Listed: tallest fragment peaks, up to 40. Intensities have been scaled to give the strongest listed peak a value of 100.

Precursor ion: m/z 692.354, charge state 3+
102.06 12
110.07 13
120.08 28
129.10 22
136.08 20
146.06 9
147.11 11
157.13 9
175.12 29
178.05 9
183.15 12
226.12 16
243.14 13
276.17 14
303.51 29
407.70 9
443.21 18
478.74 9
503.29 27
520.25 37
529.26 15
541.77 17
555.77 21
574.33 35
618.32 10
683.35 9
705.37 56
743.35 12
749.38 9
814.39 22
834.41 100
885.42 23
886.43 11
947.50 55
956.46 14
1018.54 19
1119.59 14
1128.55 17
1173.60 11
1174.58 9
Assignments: 175.12 [y(1) +R]; 276.17 [y(2) +T]; 503.29 [y(4) +NL]; 574.33 [y(5) +A]; 705.37 [y(6) +M]; 834.41 [y(7) +E]; 947.50 [y(8) +I]; 1018.54 [y(9) +A]; 1119.59 [y(10) +T]; 743.35 [b(7)]; 814.39 [b(8) +A]; 407.70 [b(8)(2+)]; 885.42 [b(9) +A]; 443.21 [b(9)(2+)]; 956.46 [b(10) +A]; 478.74 [b(10)(2+)]; 529.26 [b(11)(2+) +T]; 1128.55 [b(12) +A]; 1173.60 [y(11)-NH3]; 520.25 [b(11)-H2O(2+)]; 555.77 [b(12)-H2O(2+)]; 243.14 [IE internal]; 102.06 [imm E]
Candidate: AGNKGWEAAATAIEMANLTR
Confidence: very high, 99%
PTMs: none; Formula: C88H143N27O29S; Calculated mass: 2074.0266 Da; Bonds covered: 12 of 19; From protein: 6,7-dimethyl-8-ribityllumazine synthase (ribE, A0ABT6THV8); Residues: 133-152; Precursor neutral mass: 2074.040 Da

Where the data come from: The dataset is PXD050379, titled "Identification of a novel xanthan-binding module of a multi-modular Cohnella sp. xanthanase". The material is from Cohnella sp. Conditions of this sample: strain: 56 VKM B-36720; genome: JAZDQE000000000; material: culture supernatant (secretome); extract: in-gel tryptic digest. The sample was digested using trypsin. MS instrument: Q Exactive HF | fragmentation: HCD.